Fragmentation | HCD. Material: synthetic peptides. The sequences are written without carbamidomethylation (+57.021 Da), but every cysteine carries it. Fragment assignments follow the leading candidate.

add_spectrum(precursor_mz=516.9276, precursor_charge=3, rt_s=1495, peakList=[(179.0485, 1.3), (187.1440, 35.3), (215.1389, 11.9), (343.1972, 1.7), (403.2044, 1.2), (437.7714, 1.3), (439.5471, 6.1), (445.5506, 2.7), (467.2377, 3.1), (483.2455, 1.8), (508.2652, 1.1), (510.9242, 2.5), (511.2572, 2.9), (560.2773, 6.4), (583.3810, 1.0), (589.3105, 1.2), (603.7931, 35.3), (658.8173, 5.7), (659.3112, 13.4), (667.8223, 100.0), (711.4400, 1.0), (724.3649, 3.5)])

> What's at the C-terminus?
Arginine [R].

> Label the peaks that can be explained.
a2 187.1440 | b2 215.1389 | b3 343.1972 | y6^2 403.2044 | y10^3 445.5506 | y7^2 467.2377 | y11^3 483.2455 | precursor-H2O^3 510.9242 | precursor-NH3^3 511.2572 | y8^2 560.2773 | y9^2 603.7931 | y10-H2O^2 658.8173 | y10-NH3^2 659.3112 | y10^2 667.8223 | y11^2 724.3649

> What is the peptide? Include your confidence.
TLQSWQQVCSRR (confidence 0.99)